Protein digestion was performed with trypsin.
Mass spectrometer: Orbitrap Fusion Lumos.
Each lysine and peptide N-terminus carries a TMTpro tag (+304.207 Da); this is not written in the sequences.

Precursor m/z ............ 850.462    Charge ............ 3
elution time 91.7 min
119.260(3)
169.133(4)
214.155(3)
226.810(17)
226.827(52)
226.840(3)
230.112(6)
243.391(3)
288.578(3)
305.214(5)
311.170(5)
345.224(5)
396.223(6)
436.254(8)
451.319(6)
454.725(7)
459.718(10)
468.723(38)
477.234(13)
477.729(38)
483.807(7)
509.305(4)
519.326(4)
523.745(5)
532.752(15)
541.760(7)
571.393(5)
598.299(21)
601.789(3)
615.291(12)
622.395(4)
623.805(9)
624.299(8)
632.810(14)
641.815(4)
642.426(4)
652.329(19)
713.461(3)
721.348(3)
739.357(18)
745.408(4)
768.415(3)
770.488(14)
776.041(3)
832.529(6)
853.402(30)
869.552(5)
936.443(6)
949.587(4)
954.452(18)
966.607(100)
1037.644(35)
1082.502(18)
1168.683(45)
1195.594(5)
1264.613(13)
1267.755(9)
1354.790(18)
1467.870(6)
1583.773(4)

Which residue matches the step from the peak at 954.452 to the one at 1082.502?
Taking the difference yields 128.050, in agreement with glutamine (Q), residue mass 128.059.

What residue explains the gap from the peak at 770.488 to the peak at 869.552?
A gap of 99.064 fits valine (V), residue mass 99.068.

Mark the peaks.
internal TQ	230.112
tag ion	305.214
y3	345.224
internal PVGAA	396.223
b1	436.254
y10^2	483.807
a2	509.305
y11^2	519.326
y5	571.393
y6	642.426
b3	652.329
y7	713.461
b4-H2O	721.348
b4	739.357
y8	770.488
b5	853.402
y9	869.552
b6-H2O	936.443
y10-NH3	949.587
b6	954.452
y10	966.607
y11	1037.644
b7	1082.502
y12	1168.683
b8	1195.594
b9-H2O	1264.613
y13	1267.755
y14	1354.790
y15	1467.870
b12	1583.773

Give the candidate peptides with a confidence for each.
MTDSNTQLSVMAPVGAALLGLR
P(correct): 99%
Could also be: nothing close